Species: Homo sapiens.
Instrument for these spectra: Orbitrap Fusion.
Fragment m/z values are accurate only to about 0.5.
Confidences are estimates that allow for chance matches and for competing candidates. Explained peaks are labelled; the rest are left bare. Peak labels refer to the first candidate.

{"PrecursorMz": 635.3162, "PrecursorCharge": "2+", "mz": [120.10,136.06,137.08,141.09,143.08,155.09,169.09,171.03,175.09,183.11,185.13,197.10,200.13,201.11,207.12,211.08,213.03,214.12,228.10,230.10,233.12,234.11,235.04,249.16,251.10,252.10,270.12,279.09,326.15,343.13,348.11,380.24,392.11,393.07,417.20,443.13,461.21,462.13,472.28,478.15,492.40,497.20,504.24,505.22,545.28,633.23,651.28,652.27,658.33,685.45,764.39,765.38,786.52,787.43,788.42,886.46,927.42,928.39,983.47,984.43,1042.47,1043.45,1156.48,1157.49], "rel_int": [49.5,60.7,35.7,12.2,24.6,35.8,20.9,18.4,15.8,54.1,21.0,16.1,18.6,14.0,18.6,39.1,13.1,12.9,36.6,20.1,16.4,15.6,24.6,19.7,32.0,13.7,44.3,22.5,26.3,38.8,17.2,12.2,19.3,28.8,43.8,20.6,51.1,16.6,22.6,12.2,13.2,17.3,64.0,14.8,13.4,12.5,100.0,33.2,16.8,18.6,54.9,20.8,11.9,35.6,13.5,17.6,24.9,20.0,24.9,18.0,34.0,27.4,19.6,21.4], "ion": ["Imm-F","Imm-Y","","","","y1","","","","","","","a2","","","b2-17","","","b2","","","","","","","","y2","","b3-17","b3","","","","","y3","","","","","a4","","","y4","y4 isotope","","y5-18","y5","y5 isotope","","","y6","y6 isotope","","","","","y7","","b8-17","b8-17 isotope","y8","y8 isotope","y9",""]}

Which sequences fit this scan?
LNDYIFSFDK(+8.01)
Conf.: very strong

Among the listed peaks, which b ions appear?
b2 and b3.